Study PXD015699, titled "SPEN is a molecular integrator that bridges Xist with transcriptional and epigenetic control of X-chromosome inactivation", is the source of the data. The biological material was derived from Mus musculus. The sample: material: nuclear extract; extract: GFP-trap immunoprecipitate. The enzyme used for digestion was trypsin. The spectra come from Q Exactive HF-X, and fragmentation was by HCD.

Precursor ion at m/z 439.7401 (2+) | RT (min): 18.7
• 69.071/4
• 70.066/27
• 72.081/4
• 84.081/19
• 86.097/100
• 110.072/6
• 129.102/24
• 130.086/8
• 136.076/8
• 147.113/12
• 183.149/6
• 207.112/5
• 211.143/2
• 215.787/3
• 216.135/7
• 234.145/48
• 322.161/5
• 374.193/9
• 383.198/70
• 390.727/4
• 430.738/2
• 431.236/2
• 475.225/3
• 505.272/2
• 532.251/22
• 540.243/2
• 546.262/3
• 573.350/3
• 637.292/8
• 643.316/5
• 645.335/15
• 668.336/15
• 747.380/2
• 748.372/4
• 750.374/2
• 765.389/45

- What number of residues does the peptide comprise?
  Number of residues: 7.

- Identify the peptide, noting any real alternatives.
  1. IPYRDSK (near certain, 99%)

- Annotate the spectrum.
  86.097: imm. L/I
383.198: y6++
234.145: y2+
765.389: y6+
70.066: imm. P
129.102: y1-H2O+
532.251: internal PYRD
84.081: imm. K-NH3
645.335: b5+
668.336: y5+
147.113: y1+
374.193: y6-H2O++
136.076: imm. Y
130.086: y1-NH3+
216.135: y2-H2O+
183.149: a2+
211.143: b2+
431.236: prec-H2O++ isotope
747.380: y6-H2O+
430.738: prec-H2O++
505.272: y4+

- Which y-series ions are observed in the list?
  y1, y2, y4, y5 and y6.